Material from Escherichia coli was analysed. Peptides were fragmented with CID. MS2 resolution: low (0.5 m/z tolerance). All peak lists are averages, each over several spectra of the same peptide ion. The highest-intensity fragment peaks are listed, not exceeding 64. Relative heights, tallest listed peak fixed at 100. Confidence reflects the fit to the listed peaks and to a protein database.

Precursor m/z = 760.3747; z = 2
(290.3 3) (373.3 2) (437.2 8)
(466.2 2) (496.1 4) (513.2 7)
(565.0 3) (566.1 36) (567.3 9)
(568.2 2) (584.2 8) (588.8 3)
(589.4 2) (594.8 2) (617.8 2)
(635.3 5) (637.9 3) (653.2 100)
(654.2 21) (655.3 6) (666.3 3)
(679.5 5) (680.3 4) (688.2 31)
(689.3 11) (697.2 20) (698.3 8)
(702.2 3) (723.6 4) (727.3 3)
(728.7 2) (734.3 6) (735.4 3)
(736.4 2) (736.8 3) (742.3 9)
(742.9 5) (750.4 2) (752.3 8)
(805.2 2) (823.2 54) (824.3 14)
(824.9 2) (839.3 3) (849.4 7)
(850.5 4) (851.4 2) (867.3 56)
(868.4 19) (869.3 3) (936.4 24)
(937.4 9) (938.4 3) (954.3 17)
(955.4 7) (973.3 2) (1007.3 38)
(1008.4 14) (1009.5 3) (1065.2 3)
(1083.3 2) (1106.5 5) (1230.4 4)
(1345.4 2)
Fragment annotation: y3+ +M[Oxidation]DR (437.2), y4+ +E (566.1), y5+ +S (653.2), y6+ +V (752.3), y7+ +A (823.2), y9+ +AL (1007.3), y10+ +V (1106.5), y11++ +Q (617.8), b5+ (513.2), b6+ +A (584.2), b7+ +L (697.2), b9+ +AV (867.3), b10+ +S (954.3), b11+ +E (1083.3), b12+ +M[Oxidation] (1230.4), b13+ +D (1345.4), y6-H2O+ (734.3), y7-H2O+ (805.2), b5-NH3+ (496.1), b8-H2O+ (750.4), b9-H2O+ (849.4), y8+ or b10-H2O+ (936.4), y5+ isotope (654.2), b7+ isotope (698.3), y6-H2O+ isotope (735.4), y7+ isotope (824.3), b9+ isotope (868.4), b10+ isotope (955.4), y9+ isotope (1008.4)
Leading candidate: GIDQVALAVSEM[Oxidation]DR, probability 99%
Backbone bonds with an ion: 11 of 13
Protein match: Methyl-accepting chemotaxis protein II (tar, P07017)
Organism: Escherichia coli
Residues the ladder does not order: G1-D3